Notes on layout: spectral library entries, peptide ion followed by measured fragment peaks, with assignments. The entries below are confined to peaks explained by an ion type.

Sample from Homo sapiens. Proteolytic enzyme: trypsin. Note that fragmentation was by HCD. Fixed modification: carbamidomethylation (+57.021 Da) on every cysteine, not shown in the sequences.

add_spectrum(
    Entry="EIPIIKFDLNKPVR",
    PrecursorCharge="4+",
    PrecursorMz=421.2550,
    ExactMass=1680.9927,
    mz_array=np.array([102.055, 120.081, 175.119, 186.124, 215.140, 225.124, 274.188, 324.227, 360.723, 360.973, 363.734, 371.240, 391.196, 452.323, 480.627, 494.783, 499.336, 558.832, 613.379, 615.371, 714.416, 726.463, 841.492, 988.557]),
    intensity_array=np.array([14, 100, 42, 15, 51, 6, 7, 6, 8, 6, 8, 60, 6, 12, 7, 13, 10, 24, 11, 12, 6, 8, 12, 20]),
    label=["a1", "imm. F", "y1", "y3++", "a2", "b2-H2O", "y2", "internal IPI", "y12++++", "y12++++ isotope", "y6++", "y3", "internal KFD", "internal PIIK", "y12+++", "y8++", "y4", "y9++", "y5", "y10++", "internal PIIKFD", "y6", "y7", "y8"]
)
Match confidence: high

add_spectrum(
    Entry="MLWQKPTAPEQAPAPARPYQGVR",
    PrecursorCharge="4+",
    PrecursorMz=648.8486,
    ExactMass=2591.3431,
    mz_array=np.array([141.103, 159.093, 169.098, 175.120, 199.109, 217.138, 227.104, 240.136, 245.133, 252.135, 270.147, 315.147, 355.164, 398.243, 404.561, 426.204, 431.214, 513.780, 522.295, 546.295, 557.814, 559.269, 597.826, 606.340, 641.858, 678.703, 697.373, 705.888, 719.384, 761.397, 770.408, 783.420, 818.936, 854.454, 904.983, 939.470, 944.503, 945.000, 953.505, 956.509, 1017.550, 1026.549]),
    intensity_array=np.array([6, 24, 6, 5, 6, 33, 8, 5, 8, 3, 3, 13, 11, 4, 7, 4, 5, 4, 19, 8, 5, 1, 2, 100, 26, 7, 6, 27, 5, 1, 10, 7, 19, 3, 4, 3, 3, 4, 34, 9, 4, 4]),
    label=["internal AP-CO", "imm. W", "internal AP", "y1", "internal PT", "a2", "internal PE", "internal APA", "b2", "internal PTA-H2O", "internal PTA", "internal WQ", "internal PEQ", "internal KPTA", "y11+++", "internal APEQ", "b3", "y9-NH3++", "y9++", "y15+++", "y10++", "b4", "y11-NH3++", "y11++", "y12++", "y19+++", "y13-NH3++", "y13++", "y6", "y14-H2O++", "y14++", "y21+++", "y15++", "y16++", "y17++", "b8-NH3", "y18-H2O++", "y18-NH3++", "y18++", "b8", "y19++", "y9-NH3"]
)
Match confidence: high

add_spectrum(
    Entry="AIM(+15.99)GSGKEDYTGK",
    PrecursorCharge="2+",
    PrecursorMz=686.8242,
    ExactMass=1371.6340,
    mz_array=np.array([129.103, 130.086, 136.076, 147.112, 157.134, 185.128, 204.134, 205.065, 305.185, 332.167, 468.248, 594.764, 651.319, 654.824, 1041.479]),
    intensity_array=np.array([24, 10, 13, 10, 100, 55, 48, 23, 22, 18, 11, 87, 20, 61, 69]),
    label=["y1-H2O", "y1-NH3", "imm. Y", "y1", "a2", "b2", "y2", "internal M(+15.99)G", "y3", "b3", "y4", "y11++", "y12++", "p-CH4SO++", "y10"]
)
Match confidence: high

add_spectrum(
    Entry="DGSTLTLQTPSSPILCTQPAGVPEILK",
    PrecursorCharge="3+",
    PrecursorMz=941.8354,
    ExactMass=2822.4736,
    mz_array=np.array([147.113, 169.096, 227.103, 230.113, 260.195, 262.085, 274.122, 325.187, 340.185, 343.123, 369.175, 372.132, 373.278, 390.144, 453.268, 456.208, 462.281, 482.260, 557.252, 575.263, 595.341, 599.375, 670.337, 713.358, 755.467, 798.407, 816.400, 818.460, 826.494, 900.440, 917.445, 923.556, 954.016, 1034.583, 1152.646, 1398.696]),
    intensity_array=np.array([3, 3, 3, 5, 3, 3, 3, 4, 10, 5, 3, 4, 4, 3, 3, 8, 22, 3, 11, 3, 4, 52, 13, 3, 4, 3, 9, 4, 4, 3, 11, 100, 3, 4, 5, 3]),
    label=["y1", "internal PA", "internal PE", "internal QT", "y2", "internal CT", "internal LC", "internal PAGV", "internal PEI", "b4-H2O", "internal PSSP", "internal CTQ-H2O", "y3", "internal CTQ", "y9-H2O++", "b5-H2O", "y9++", "internal PSSPI", "b6-H2O", "b6", "internal PSSPIL", "y5", "b7-H2O", "internal PILCTQ", "y7", "b8-H2O", "b8", "y15++", "y8", "b9-NH3", "b9", "y9", "y18++", "y10-NH3", "y11", "b14"]
)
Match confidence: high

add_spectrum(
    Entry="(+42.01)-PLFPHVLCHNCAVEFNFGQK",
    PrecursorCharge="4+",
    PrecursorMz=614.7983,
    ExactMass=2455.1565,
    mz_array=np.array([110.071, 112.076, 120.081, 129.102, 130.086, 133.043, 147.113, 207.125, 225.160, 235.119, 235.144, 253.155, 257.161, 258.145, 262.119, 275.171, 298.098, 317.671, 332.193, 367.206, 400.223, 419.878, 447.199, 473.221, 473.556, 479.262, 576.277, 593.304, 709.326, 740.372, 744.846, 851.398, 858.896, 869.415, 968.484]),
    intensity_array=np.array([38, 100, 85, 32, 20, 14, 32, 12, 52, 23, 29, 51, 13, 14, 16, 15, 10, 30, 41, 13, 31, 16, 13, 28, 40, 43, 12, 34, 10, 37, 10, 11, 10, 49, 27]),
    label=["imm. H", "a1", "imm. F", "y1-H2O", "y1-NH3", "imm. C(cam)", "y1", "internal PH-CO", "a2", "internal PH", "b2-H2O", "b2", "y2-H2O", "y2-NH3", "internal FN", "y2", "internal CH", "b5++", "y3", "b6++", "b3", "b10+++", "internal NFGQ", "b11+++", "b11+++ isotope", "y4", "y5-NH3", "y5", "b11++", "y6", "b12++", "y7-H2O", "b14++", "y7", "y8"]
)
Match confidence: high